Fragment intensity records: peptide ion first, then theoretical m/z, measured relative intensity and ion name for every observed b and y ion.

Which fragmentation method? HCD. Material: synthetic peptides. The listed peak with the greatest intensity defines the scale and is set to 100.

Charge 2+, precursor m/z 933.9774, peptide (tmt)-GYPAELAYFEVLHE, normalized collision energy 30
148.060=6 [y1] | 285.119=100 [y2] | 287.192=6 [b1] | 398.203=31 [y3] | 450.255=20 [b2] | 497.272=10 [y4] | 626.314=4 [y5] | 747.387=17 [b5] | 860.472=23 [b6] | 931.509=32 [b7]
1094.572=23 [b8] | 1370.683=13 [b10] | 1469.751=8 [b11] | 1582.835=9 [b12]

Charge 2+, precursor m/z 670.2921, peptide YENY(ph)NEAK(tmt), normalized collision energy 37
293.113=34 [b2] | 376.276=74 [y1] | 407.156=10 [b3] | 447.313=100 [y2] | 576.355=34 [y3] | 650.186=6 [b4] | 690.398=31 [y4] | 933.428=8 [y5] | 1047.471=4 [y6]

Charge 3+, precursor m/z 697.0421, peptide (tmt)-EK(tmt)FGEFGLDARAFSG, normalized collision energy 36
163.071=6 [y2] | 310.140=2 [y3] | 358.739=7 [b2^2+] | 359.213=8 [b1] | 432.273=7 [b3^2+] | 460.784=9 [b4^2+] | 525.305=36 [b5^2+] | 537.278=2 [y5] | 598.839=13 [b6^2+] | 608.315=100 [y6]
627.350=21 [b7^2+] | 683.892=12 [b8^2+] | 723.342=6 [y7] | 741.406=84 [b9^2+] | 776.924=7 [b10^2+] | 836.426=2 [y8] | 865.957=6 [y14^2+] | 893.448=9 [y9] | 1040.516=8 [y10] | 1049.603=2 [b5]
1169.559=2 [y11] | 1226.580=4 [y12] | 1373.648=3 [y13]

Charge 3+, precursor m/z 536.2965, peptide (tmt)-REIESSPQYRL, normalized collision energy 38
132.102=8 [y1] | 193.639=20 [b1^2+] | 258.161=49 [b2^2+] | 288.203=7 [y2] | 314.703=11 [b3^2+] | 338.692=69 [y5^2+] | 379.224=66 [b4^2+] | 382.208=6 [y6^2+] | 386.271=3 [b1] | 422.740=34 [b5^2+]
451.266=29 [y3] | 466.256=100 [b6^2+] | 514.782=10 [b7^2+] | 578.812=78 [b8^2+] | 579.325=69 [y4] | 628.398=2 [b3] | 660.343=16 [b9^2+] | 676.378=67 [y5] | 757.441=3 [b4] | 763.410=15 [y6]
844.473=3 [b5] | 850.442=23 [y7] | 931.505=5 [b6] | 979.484=10 [y8] | 1092.568=7 [y9] | 1156.616=3 [b8] | 1221.611=2 [y10]

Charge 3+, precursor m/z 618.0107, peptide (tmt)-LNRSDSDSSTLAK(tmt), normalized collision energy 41
307.203=15 [b3^2+] | 343.254=17 [b1] | 376.276=87 [y1] | 408.232=72 [b5^2+] | 447.313=100 [y2] | 451.748=7 [b6^2+] | 457.297=14 [b2] | 509.262=92 [b7^2+] | 552.778=10 [b8^2+] | 560.397=43 [y3]
596.294=7 [b9^2+] | 646.818=18 [b10^2+] | 661.445=19 [y4] | 703.360=10 [b11^2+] | 738.878=7 [b12^2+] | 748.477=11 [y5] | 755.389=4 [y12^2+] | 815.457=12 [b5] | 835.509=28 [y6] | 1017.516=21 [b7]
1037.568=8 [y8] | 1191.580=6 [b9] | 1292.628=8 [b10] | 1405.712=4 [b11]

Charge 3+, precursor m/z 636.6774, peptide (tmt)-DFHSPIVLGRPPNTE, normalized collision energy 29
148.060=16 [y1] | 249.108=7 [y2] | 315.166=35 [b3^2+] | 345.197=47 [b1] | 358.682=65 [b4^2+] | 407.208=48 [b5^2+] | 463.750=100 [b6^2+] | 492.266=30 [b2] | 513.284=46 [b7^2+] | 557.257=27 [y5]
569.827=15 [b8^2+] | 596.838=24 [y11^2+] | 598.337=4 [b9^2+] | 629.324=47 [b3] | 676.388=18 [b10^2+] | 716.357=72 [b4] | 770.379=83 [y7] | 830.462=7 [b13^2+] | 883.463=72 [y8] | 982.532=76 [y9]
1095.616=13 [y10] | 1192.668=18 [y11]

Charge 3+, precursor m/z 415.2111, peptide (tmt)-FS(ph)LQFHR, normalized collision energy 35
156.593=17 [y2^2+] | 175.119=70 [y1] | 230.127=14 [y3^2+] | 312.178=66 [y2] | 377.239=45 [b1] | 459.246=100 [y3] | 544.237=2 [b2] | 587.305=17 [y4]